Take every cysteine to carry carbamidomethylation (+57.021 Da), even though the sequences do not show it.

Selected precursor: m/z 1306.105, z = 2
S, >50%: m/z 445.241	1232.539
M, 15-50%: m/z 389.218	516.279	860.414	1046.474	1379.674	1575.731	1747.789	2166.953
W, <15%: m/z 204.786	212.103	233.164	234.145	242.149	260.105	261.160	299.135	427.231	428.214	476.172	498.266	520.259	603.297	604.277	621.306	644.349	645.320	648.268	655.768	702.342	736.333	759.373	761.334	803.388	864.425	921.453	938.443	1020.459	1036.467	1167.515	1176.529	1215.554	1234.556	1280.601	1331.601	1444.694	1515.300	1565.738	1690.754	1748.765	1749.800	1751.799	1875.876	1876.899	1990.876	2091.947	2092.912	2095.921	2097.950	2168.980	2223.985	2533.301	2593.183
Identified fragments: y2 = 234.15, y4 = 445.24, y5 = 516.28, y6 = 645.32, y7 = 702.34, y8 = 803.39, y9 = 860.41, y11 = 1046.47, y13 = 1232.54, y14 = 1331.60, y15 = 1444.69, y16 = 1575.73, y17 = 1690.75, y18 = 1747.79, y19 = 1875.88, y19^2 = 938.44, y21 = 2091.95, b2 = 261.16, b3 = 389.22, b4 = 520.26, b5 = 621.31, b6 = 736.33, b7 = 864.43, b8 = 921.45, b9 = 1036.47, b10 = 1167.52, b11 = 1280.60, b12 = 1379.67, b14 = 1565.74, b16 = 1751.80, b20 = 2095.92, b21 = 2166.95, y4-18 = 427.23, y4-17 = 428.21, y5-18 = 498.27, b5-18 = 603.30, b5-17 = 604.28, a2 = 233.16, PN internal = 212.10, IQ internal = 242.15, QM internal = 260.11, PNS internal = 299.14
Best hit: FIQMTDKGDMLVGEGEGTGEAPNSK, 99%
Mods: none; Monoisotopic mass: 2610.1942 Da; Backbone bonds with an ion: 19 of 24; Protein's organism: Nitrososphaera viennensis; Order not fixed by the main ion series: F1-I2, G13-E14, G15-E16, P22-N23, S24-K25

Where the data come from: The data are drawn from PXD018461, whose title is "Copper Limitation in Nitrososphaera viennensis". Derived from Nitrososphaera viennensis EN76. Experimental condition: strain: EN76; material: cells; treatment: copper limitation (TETA chelator); time: 13 days; extract: TRIzol protein extract. The proteins underwent trypsin digestion. Which instrument? Q Exactive Plus. These are deconvoluted peaks, so an ion of higher charge, the precursor included, can appear at its 1+ m/z.